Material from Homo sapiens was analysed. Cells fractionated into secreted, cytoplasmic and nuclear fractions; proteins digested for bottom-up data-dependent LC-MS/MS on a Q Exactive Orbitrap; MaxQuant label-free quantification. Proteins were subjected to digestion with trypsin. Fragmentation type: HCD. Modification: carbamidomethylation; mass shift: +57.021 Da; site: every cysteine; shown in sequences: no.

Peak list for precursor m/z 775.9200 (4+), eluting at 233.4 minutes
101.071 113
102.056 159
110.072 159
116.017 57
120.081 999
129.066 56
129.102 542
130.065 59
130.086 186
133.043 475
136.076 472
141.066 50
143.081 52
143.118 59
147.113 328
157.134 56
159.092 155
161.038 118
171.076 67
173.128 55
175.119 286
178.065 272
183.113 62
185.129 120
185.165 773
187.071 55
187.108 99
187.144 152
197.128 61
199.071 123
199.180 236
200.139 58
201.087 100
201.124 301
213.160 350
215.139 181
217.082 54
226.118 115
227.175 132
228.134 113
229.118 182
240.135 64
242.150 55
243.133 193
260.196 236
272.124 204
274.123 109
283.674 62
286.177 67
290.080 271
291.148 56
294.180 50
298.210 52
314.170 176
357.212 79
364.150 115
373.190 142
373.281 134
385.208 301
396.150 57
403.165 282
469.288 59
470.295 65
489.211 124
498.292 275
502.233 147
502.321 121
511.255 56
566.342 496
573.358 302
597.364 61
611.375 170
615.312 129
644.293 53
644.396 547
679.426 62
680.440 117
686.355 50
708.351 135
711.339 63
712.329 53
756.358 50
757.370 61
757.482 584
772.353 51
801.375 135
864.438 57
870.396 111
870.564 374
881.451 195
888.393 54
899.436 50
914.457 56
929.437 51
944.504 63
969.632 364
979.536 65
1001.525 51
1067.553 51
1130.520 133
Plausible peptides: {"VLCELADLQDKEVGDGTTSVVIIAAELLK at M+1": "90%"}
Elemental formula: C135H231N33O47S
Calculated mass: 3098.6421 Da
Cleavages seen: 18 of 28
Protein: T-complex protein 1 subunit alpha (TCP1, P17987)
Neutral mass: 3099.651 Da (M+1 peak)
Identified fragments: 147.113 = y1; 260.196 = y2; 373.281 = y3; 187.144 = y3++; 502.321 = y4; 573.358 = y5; 644.396 = y6; 757.482 = y7; 870.564 = y8; 969.632 = y9; 679.426 = y13++; 213.160 = b2; 373.190 = b3; 502.233 = b4; 615.312 = b5; 686.355 = b6; 801.375 = b7; 914.457 = b8; 757.370 = b13++; 129.102 = y1-H2O; 130.086 = y1-NH3; 185.165 = a2; 272.124 = int VGD; 286.177 = int SVV; 298.210 = int IIA; 314.170 = int ELA; 357.212 = int KEV; 385.208 = int IAAE; 403.165 = int LCE; 101.071 = imm(Q); 102.056 = imm(E); 133.043 = imm(C(cam))